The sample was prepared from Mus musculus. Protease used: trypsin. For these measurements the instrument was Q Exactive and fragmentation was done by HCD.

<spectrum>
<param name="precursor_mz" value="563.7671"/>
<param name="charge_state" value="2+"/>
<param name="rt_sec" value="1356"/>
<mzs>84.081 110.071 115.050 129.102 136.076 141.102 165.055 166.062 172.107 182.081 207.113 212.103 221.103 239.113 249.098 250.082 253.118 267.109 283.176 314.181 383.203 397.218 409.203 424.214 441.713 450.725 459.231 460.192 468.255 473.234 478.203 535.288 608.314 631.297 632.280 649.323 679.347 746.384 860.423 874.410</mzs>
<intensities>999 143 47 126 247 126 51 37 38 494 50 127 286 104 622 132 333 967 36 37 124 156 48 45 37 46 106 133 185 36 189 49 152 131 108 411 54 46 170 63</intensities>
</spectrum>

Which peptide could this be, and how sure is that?
EHPNPGK[GG]AY [0.99]

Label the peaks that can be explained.
110.071: imm. H
136.076: imm. Y
182.081: y(1)
212.103: int(PN)
239.113: a(2)
249.098: b(2)-H2O
253.118: y(2)
267.109: b(2)
314.181: int(K[GG]A)
397.218: int(PGK[GG])
460.192: b(4)-H2O
468.255: int(PGK[GG]A)
473.234: b(8)++
478.203: b(4)
608.314: int(PNPGK[GG])
632.280: b(6)
649.323: y(5)
679.347: int(PNPGK[GG]A)
860.423: y(7)
874.410: b(7)

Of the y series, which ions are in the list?
y1, y2, y5 and y7.